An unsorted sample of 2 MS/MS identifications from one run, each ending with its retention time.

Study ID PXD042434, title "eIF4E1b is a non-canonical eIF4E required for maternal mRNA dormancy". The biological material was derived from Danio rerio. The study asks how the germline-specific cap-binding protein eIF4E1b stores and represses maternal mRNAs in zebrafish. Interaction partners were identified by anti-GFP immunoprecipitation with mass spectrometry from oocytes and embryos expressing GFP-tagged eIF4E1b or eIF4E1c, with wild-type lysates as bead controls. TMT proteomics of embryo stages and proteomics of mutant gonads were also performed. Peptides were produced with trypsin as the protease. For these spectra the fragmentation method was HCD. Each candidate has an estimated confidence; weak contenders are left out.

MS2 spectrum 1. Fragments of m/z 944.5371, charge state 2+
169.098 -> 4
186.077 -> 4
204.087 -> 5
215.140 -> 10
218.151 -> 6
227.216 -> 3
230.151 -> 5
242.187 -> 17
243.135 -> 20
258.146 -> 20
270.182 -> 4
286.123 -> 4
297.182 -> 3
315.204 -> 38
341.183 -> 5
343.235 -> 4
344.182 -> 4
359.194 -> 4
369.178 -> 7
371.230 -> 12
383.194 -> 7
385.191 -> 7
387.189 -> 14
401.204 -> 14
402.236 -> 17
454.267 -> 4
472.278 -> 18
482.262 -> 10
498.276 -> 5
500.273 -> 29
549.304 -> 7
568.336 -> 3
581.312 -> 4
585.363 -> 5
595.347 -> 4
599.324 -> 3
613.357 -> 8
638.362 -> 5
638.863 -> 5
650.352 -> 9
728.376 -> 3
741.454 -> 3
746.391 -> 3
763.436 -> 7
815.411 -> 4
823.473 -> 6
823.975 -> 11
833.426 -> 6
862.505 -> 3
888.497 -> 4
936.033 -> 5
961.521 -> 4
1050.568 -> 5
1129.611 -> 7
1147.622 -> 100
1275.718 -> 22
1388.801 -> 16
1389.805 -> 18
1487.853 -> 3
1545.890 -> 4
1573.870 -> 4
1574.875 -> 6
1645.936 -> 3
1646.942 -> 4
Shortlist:
  IETGVLKPGMVLTFSPAK (secure, 99%)
Identified fragments: y11 at 1147.622; y3 at 315.204; b5 at 500.273; y12 at 1275.718; internal TGV at 258.146; b2 at 243.135; y13 isotope at 1389.805; a5 at 472.278; internal LK at 242.187; y4 at 402.236; y13 at 1388.801; b4 at 401.204; internal ETGV at 387.189; internal TGVL at 371.230; y16^2 isotope at 823.975; b5-H2O at 482.262; a2 at 215.140; y6 at 650.352; b6 at 613.357; y5 at 549.304; b4-H2O at 383.194; y7 at 763.436; internal PGMV at 385.191; y11-H2O at 1129.611; y16^2 at 823.473; b15 isotope at 1574.875; y2 at 218.151; internal PGMVL at 498.276; a6 at 585.363; parent-NH3^2 at 936.033; y10 at 1050.568; y12^2 isotope at 638.863; y12^2 at 638.362; b3 at 344.182; b6-H2O at 595.347; internal PGM at 286.123; y16 isotope at 1646.942; internal PA at 169.098; b15 at 1573.870; internal GVL at 270.182; internal PGMVLT at 599.324; y16 at 1645.936; y8 at 862.505; b7 at 741.454
RT: 83.4 min

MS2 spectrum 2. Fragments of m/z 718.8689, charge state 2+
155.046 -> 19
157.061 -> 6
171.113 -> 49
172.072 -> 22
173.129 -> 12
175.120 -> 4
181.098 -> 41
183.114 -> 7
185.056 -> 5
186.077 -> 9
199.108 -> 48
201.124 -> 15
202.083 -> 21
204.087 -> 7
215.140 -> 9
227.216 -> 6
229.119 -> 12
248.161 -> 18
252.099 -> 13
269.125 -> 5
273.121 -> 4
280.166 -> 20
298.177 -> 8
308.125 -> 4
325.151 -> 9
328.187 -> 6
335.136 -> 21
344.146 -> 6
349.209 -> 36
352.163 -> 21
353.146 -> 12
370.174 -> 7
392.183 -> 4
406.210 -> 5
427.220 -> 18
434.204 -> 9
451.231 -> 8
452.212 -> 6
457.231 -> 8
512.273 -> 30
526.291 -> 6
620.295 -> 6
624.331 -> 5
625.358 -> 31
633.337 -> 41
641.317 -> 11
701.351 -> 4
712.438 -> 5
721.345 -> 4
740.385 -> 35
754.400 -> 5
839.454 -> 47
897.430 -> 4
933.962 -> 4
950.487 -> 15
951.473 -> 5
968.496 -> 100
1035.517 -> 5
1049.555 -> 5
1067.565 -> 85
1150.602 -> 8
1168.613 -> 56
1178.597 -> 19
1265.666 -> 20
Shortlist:
  GNPTVEVDLYTTK (secure, 99%)
Identified fragments: y8 at 968.496; y9 at 1067.565; y10 at 1168.613; internal PT-CO at 171.113; internal PT at 199.108; y7 at 839.454; internal PT-H2O at 181.098; y11^2 at 633.337; y3 at 349.209; y6 at 740.385; y5 at 625.358; y4 at 512.273; b2 at 172.072; b4-H2O at 352.163; internal PTV-H2O at 280.166; y11 at 1265.666; b2-NH3 at 155.046; y2 at 248.161; internal PTVE at 427.220; y8-H2O at 950.487; internal TV at 201.124; b3-NH3 at 252.099; internal TV-CO at 173.129; internal VE at 229.119; b4-NH3 at 353.146; internal PTVEVD at 641.317; internal EVDL at 457.231; internal PTV at 298.177; b5-H2O at 451.231; y10-H2O at 1150.602; b4 at 370.174; internal TV-H2O at 183.114; internal EVD at 344.146; b5-NH3 at 452.212; internal VEV at 328.187; internal PTVEV at 526.291; y8-NH3 at 951.473; y9-H2O at 1049.555; b3 at 269.125; y11-H2O^2 at 624.331; internal DLY at 392.183
RT: 64.0 min